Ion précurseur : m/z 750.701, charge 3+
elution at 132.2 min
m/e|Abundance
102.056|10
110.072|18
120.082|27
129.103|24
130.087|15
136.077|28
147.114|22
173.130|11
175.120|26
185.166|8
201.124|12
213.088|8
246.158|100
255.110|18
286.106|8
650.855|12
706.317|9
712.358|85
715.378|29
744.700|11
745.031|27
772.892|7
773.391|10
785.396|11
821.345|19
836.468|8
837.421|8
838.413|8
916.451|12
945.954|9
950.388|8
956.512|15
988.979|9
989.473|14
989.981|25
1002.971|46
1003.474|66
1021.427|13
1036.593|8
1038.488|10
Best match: DRFSAEDEALSNIAREAEAR (confidence 0.99)
Modified residues: none
Intensity explained: 76%
Organism: Homo sapiens
Precursor neutral mass: 2249.081 Da
Order not shown by the fragments: S4-A5, L10-R15, E16-E18
Ions assigned:
  102.056 immonium E
  120.082 immonium F
  173.130 internal-LS-CO
  175.120 y1
  201.124 internal-LS
  246.158 y2
  255.110 b2-NH3
  650.855 y12++
  706.317 b6
  712.358 y19+++
  715.378 y13++
  744.700 precursor-H2O+++
  745.031 precursor-NH3+++
  772.892 y14++
  773.391 y14++ isotope
  785.396 y7-NH3
  821.345 b7
  837.421 y15++
  838.413 b15++
  916.451 y17++
  950.388 b8
  989.981 y18++
  1002.971 b18++
  1003.474 b18++ isotope
  1021.427 b9
  1038.488 b19++

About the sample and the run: The sample was prepared from Homo sapiens. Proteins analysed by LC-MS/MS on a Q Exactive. Recorded for this sample: method: Q Exactive, LC-MS/MS. Digested with trypsin. The fragmentation method was HCD.